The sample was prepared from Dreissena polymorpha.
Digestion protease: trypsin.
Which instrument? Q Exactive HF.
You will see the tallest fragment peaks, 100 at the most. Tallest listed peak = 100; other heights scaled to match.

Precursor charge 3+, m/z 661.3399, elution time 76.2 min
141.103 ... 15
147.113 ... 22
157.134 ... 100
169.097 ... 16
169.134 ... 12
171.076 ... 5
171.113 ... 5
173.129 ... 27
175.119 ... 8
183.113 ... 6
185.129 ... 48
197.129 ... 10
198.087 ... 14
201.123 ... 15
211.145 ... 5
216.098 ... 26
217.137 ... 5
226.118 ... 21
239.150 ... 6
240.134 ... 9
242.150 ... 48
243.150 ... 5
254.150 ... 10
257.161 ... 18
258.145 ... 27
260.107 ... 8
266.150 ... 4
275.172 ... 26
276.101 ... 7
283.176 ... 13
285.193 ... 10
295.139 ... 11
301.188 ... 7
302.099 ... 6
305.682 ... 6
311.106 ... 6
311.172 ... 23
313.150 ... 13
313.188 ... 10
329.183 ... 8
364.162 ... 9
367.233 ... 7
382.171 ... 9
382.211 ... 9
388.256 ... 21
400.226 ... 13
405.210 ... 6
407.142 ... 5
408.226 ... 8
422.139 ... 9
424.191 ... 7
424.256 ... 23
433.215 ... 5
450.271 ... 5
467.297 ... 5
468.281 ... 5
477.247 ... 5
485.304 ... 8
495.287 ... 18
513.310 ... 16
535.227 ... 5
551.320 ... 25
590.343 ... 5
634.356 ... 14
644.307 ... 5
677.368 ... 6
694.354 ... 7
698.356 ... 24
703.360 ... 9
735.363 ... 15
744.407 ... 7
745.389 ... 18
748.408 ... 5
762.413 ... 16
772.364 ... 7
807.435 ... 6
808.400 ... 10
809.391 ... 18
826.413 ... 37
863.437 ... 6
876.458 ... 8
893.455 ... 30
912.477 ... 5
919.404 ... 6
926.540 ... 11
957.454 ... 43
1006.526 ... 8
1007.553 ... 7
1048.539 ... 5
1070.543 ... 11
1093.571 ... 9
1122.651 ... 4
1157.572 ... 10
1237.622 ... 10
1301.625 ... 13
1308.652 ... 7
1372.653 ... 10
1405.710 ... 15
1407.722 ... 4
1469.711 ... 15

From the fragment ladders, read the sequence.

The 3+ precursor ion, m/z 661.3399, has neutral mass 1980.998 Da.

With water plus a proton (19.018) as the starting point, the y ladder from the C-terminus reads:
y1 147.113: +128.095 = K
y2 275.172: +128.059 = Q
y3 388.256: +113.084 = L/I
y4 551.320: +163.064 = Y
y5 698.356: +147.036 = M(+15.99)
y6 826.413: +128.057 = Q
y7 957.454: +131.041 = M
y8 1070.543: +113.089 = L/I
y9 1157.572: +87.029 = S
y11 1301.625: +144.053 = a gap, perhaps G + S
y12 1372.653: +71.028 = A
y13 1469.711: +97.058 = P
How far from the last y ion to MH+? 512.29 = an unresolved gap

Start at 1.007 (a proton) and follow the b series from the N-terminus:
b2 185.129: +184.122 = a gap, perhaps A + L/I
b3 242.150: +57.021 = G
b4 313.188: +71.038 = A
b? 912.477: +599.289 = an unresolved gap

The complement of y 1469.711 lies 200.11 from b 313.188: a gap, perhaps L/I + S, or T + V

Reading, N- to C-terminus: [184.122 Da]GA[200.11 Da]PA[144.053 Da]SLMQM[+15.9949]YLQK (unresolved stretches are given as masses). I and L are not distinguished.

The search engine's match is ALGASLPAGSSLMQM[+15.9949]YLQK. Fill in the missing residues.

184.122: AL, 184.121 by calculation
200.11: SL, 200.116 by calculation
144.053: GS, 144.053 by calculation
Peptide mass: 1981.001 Da (calculated).

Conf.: 99%
Assigned peaks: 157.134 = a2, 242.150 = b3, 185.129 = b2, 957.454 = y7, 826.413 = y6, 893.455 = y7-CH4SO, 258.145 = y2-NH3, 173.129 = int SL-CO, 275.172 = y2, 216.098 = int GAS, 551.320 = y4, 698.356 = y5, 147.113 = y1, 226.118 = int PAG, 388.256 = y3, 809.391 = y6-NH3, 257.161 = y2-H2O, 169.097 = int PA, 762.413 = y6-CH4SO, 141.103 = int PA-CO, 1405.710 = y13-CH4SO, 735.363 = y13++, 1469.711 = y13, 201.123 = int SL, 634.356 = y5-CH4SO, 198.087 = int GAS-H2O, 313.150 = int PAGS, 1301.625 = y11, 1070.543 = y8, 1157.572 = y9, 1237.622 = y11-CH4SO, 285.193 = a4, 1372.653 = y12, 313.188 = b4, 703.360 = y13-CH4SO++, 382.211 = b5-H2O, 1093.571 = y9-CH4SO, 260.107 = int MQ, 329.183 = int LGAS, 424.191 = int M[+15.9949]YL, 1007.553 = b12-H2O, 276.101 = int QM[+15.9949], 183.113 = int SL-H2O, 311.106 = int M[+15.9949]Y, 405.210 = int YLQ, 807.435 = b10-H2O, 211.145 = int LP, 171.113 = int LG, 407.142 = int MQM[+15.9949], 912.477 = b11